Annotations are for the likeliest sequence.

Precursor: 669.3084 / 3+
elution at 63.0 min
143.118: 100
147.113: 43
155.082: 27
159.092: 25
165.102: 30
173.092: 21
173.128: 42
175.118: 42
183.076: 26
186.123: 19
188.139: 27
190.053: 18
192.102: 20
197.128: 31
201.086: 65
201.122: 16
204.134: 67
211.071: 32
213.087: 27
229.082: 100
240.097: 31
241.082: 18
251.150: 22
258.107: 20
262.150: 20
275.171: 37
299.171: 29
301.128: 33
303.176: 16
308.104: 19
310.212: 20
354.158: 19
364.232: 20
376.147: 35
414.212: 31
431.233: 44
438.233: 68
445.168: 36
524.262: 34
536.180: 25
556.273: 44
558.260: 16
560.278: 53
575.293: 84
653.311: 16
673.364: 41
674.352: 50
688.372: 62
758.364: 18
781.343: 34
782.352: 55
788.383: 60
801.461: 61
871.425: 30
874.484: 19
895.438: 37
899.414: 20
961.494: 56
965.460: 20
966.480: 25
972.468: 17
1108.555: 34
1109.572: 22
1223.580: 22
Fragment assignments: y(1) 175.118; y(2) 303.176; y(3) 431.233; y(4) 560.278; y(5) 673.364; y(6) 788.383; b(2) 299.171; b(4) 556.273; b(7) 899.414; y(3)-NH3 414.212; y(7)-CH4SO 871.425; y(8)-CH4SO 972.468; y(13)-H2O(2+) 781.343; a(1) 143.118
Top hit: [Carbamidomethyl]-LQQELDDATM[Oxidation]DLEQQR
Conf.: 70%
Alternative assignments: none of these, probability 30%

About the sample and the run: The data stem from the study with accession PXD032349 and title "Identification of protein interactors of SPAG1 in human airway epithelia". The sample was sourced from Homo sapiens. Peptides were generated by digestion with trypsin. Measured on Q Exactive HF (HCD).